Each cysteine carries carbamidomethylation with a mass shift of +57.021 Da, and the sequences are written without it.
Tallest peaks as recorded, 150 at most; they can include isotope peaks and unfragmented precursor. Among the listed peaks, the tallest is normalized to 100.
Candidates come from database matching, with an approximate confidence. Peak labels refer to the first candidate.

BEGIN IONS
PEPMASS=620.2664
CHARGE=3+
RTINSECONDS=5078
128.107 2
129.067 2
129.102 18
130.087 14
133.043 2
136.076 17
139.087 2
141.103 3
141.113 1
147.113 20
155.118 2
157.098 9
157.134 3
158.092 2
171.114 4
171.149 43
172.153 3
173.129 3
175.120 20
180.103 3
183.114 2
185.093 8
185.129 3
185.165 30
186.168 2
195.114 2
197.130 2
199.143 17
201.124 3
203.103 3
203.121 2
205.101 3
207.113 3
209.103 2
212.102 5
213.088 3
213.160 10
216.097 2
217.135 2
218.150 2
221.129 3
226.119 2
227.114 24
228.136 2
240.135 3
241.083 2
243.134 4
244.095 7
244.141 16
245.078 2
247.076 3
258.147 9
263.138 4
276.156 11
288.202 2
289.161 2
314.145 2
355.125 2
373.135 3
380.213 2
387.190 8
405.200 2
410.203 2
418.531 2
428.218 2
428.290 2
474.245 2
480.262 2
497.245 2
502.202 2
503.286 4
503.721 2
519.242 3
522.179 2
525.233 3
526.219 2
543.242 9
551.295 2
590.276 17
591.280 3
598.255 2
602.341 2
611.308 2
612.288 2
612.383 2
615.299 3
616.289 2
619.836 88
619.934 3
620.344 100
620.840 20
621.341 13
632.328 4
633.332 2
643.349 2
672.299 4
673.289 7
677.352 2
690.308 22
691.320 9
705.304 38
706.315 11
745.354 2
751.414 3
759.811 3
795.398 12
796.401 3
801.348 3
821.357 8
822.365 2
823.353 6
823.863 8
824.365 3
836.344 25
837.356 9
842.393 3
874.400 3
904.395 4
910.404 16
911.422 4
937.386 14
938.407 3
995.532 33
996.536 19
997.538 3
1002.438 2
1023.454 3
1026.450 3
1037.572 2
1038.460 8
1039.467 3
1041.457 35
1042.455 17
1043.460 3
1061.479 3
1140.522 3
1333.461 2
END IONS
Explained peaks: 147.11 is y1 +K; 276.16 is y2 +E; 405.20 is y3 +E; 203.10 is y3^2; 519.24 is y4 +N; 590.28 is y5 +A; 705.30 is y6 +D; 836.34 is y7 +M; 937.39 is y8 +T; 1038.46 is y9 +T; 171.11 is b1 +(+42.01)-K; 428.22 is b3 +QE; 543.24 is b4 +D; 690.31 is b5 +F; 821.36 is b6 +M; 1023.45 is b8 +TT; 129.10 is y1-18; 130.09 is y1-17; 258.15 is y2-18; 387.19 is y3-18; 410.20 is b3-18; 525.23 is b4-18; 526.22 is b4-17; 672.30 is b5-18; 673.29 is b5-17; 904.40 is b7-18; 503.72 is b8-17^2; 355.13 is internal QED-18; 373.14 is internal QED; 591.28 is y5 isotope; 822.37 is b6 isotope; 1039.47 is y9 isotope
Proposed peptides:
1. (+42.01)-KQEDFMTTMDANEEK (80%)
Precursor neutral mass: 1857.777 Da

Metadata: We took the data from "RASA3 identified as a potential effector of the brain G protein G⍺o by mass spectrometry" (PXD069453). Sample: Mus musculus. Recorded for this sample: material: whole brain lysate immunoprecipitate; treatment: control IgG IP; extract: gel plug in-gel tryptic digest. Protein cleavage by trypsin. Instrument: Q Exactive Plus, HCD.